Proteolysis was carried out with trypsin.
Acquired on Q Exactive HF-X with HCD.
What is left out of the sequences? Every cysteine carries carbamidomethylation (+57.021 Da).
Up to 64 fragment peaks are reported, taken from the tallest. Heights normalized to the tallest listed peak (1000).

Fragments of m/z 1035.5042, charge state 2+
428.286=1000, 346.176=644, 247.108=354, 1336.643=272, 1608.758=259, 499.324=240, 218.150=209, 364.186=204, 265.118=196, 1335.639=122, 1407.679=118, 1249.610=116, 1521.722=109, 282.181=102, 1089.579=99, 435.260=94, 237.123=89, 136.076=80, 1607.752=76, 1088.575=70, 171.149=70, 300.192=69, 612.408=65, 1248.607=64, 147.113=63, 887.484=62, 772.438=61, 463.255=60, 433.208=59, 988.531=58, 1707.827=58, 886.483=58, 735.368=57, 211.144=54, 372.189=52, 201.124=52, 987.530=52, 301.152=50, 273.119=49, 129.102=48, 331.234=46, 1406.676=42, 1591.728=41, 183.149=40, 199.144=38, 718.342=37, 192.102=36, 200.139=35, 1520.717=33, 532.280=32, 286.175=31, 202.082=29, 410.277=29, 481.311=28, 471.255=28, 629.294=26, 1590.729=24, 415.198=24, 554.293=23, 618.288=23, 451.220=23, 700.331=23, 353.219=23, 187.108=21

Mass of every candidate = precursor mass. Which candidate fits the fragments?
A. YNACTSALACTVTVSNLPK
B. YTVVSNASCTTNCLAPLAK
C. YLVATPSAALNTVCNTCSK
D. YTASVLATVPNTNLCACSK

B (YTVVSNASCTTNCLAPLAK).

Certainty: 0.99
Interpreted peaks: 428.286: y4, 346.176: b3-H2O, 247.108: b2-H2O, 499.324: y5, 218.150: y2, 364.186: b3, 265.118: b2, 1335.639: y12, 282.181: internal LAP, 435.260: a4, 237.123: a2, 136.076: Y immonium, 1607.752: y15, 1088.575: y10, 171.149: internal VV-CO, 300.192: internal TVV, 612.408: y6, 1248.607: y11, 147.113: y1, 887.484: y8 isotope, 772.438: y7, 463.255: b4, 988.531: y9 isotope, 886.483: y8, 735.368: b7, 211.144: internal PL, 372.189: internal VSNA, 201.124: y2-NH3, 987.530: y9, 301.152: internal VSN, 273.119: internal SNA, 129.102: y1-H2O, 331.234: y3, 1406.676: y13, 1591.728: y15-NH3 isotope, 183.149: internal PL-CO, 199.144: internal VV, 718.342: b7-NH3, 200.139: y2-H2O, 1520.717: y14, 532.280: b5-H2O, 286.175: internal VVS, 202.082: internal SN, 410.277: y4-H2O, 1590.729: y15-NH3, 353.219: internal APLA, 187.108: internal VS